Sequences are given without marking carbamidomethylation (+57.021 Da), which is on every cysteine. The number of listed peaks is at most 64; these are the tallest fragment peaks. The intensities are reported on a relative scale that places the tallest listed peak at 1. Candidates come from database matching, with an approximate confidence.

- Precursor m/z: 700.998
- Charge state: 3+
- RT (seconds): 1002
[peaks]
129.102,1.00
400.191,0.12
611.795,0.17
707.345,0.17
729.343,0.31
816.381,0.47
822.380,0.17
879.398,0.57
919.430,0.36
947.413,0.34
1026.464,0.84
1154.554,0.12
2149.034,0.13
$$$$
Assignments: {"y9": 1026.464, "y8": 879.398, "b7": 816.381, "a8": 919.430, "b8": 947.413, "b6": 729.343, "y6": 707.345, "y7": 822.380, "b10^2+": 611.795, "y10": 1154.554, "b3": 400.191}
Candidate peptides:
* RQDSLESMKFGDSNTVMR	high, 90%
Modified residues: none
Cleavages seen: 8 of 17
Source protein: Desmoplakin (DSP, P15924)
Observed mass: 2099.972 Da
Order not fixed by the main ion series: R1-D3, S4-E6, S13-R18

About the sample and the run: Sample origin: Homo sapiens. Experimental condition: strain: HeyA8; material: cells; genotype: ECM1 shRNA + HA-ECM1a wild type overexpression; extract: anti-HA co-IP, total cell lysate. Digest: trypsin. The peptide ions were fragmented by HCD; the mass spectrometer was Q Exactive.